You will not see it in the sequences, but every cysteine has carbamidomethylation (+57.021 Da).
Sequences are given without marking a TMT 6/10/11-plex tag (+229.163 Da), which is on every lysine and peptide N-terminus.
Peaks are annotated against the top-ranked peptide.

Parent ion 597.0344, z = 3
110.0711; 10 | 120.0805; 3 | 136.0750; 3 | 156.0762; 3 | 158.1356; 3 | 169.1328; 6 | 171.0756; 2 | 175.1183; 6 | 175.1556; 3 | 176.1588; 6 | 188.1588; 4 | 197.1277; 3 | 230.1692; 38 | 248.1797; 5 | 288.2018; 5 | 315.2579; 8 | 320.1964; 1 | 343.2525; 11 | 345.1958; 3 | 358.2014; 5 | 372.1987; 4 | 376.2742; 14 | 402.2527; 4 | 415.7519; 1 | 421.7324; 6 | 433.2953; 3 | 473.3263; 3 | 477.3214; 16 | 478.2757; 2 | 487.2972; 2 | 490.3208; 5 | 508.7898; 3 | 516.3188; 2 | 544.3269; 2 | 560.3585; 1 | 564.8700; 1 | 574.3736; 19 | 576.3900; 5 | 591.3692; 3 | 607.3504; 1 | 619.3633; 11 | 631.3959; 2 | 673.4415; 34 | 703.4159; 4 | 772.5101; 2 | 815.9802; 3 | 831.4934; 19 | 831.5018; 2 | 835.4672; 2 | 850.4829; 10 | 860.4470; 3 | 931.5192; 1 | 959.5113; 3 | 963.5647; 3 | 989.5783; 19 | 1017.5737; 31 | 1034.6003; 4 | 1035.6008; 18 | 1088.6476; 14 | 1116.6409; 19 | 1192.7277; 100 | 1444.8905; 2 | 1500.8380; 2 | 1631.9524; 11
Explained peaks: 376.2742 (y1 +K) | 477.3214 (y2 +T) | 576.3900 (y3 +V) | 673.4415 (y4 +P) | 772.5101 (y5 +V) | 1444.8905 (y8 +KEW) | 345.1958 (b1 +D) | 831.5018 (b3 +KE) | 1017.5737 (b4 +W) | 1116.6409 (b5 +V) | 607.3504 (b6(2+) +P) | 989.5783 (a4) | 1088.6476 (a5) | 230.1692 (whole tag)
Proposed peptide: DKEWVPVTK (almost certain, 99%)
Theoretical neutral mass: 1788.0754 Da | Precursor mass error: +3.3 ppm | Explained intensity: 37% | Cleavages seen: 7 of 8 | Protein: Small ribosomal subunit protein uS5 (NEMVEDRAFT_v1g178799, A7RJJ7) | Residues: 41-49 | Order taken from the database: K2-E3

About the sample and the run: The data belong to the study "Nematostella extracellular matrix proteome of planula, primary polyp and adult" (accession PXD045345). Sample source (organism): Nematostella vectensis. Experimental condition: material: decellularized mesoglea (extracellular matrix). Digestion protease: trypsin. What were the spectra measured on? Q Exactive.